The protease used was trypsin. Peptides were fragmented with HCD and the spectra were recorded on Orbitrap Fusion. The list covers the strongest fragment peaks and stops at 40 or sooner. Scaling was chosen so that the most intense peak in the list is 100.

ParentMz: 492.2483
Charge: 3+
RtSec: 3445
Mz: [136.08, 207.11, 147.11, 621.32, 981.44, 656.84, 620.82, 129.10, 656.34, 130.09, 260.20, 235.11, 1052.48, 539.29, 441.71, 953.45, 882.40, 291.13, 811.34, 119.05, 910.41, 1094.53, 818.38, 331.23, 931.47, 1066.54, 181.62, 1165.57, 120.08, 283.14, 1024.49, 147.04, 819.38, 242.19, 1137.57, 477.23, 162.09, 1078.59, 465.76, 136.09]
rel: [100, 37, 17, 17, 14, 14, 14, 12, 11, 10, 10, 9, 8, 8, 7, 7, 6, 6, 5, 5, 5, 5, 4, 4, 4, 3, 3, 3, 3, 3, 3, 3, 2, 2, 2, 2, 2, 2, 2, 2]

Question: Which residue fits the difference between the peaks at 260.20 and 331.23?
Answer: A residue mass of 71.04, that of alanine (A), matches the observed gap of 71.03.

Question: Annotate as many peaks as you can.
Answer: immonium F = 120.08, y1-H2O = 129.10, y1-NH3 = 130.09, immonium Y = 136.08, y1 = 147.11, a2 = 207.11, b2 = 235.11, y2-H2O = 242.19, y2 = 260.20, y3 = 331.23, y8++ = 465.76, y9++ = 539.29, y10++ = 620.82, y10++ iso1 = 621.32, y11++ = 656.34, y11++ iso1 = 656.84

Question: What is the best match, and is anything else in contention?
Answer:
1. YAYFDRDNVALK 0.99

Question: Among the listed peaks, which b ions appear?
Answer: b2.

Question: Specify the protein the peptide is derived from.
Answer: Ferritin-3, chloroplastic (FER3, Q9LYN2), residues 117 to 128.

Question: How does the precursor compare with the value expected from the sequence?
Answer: theoretical_mz=492.2490; error=-1.5 ppm.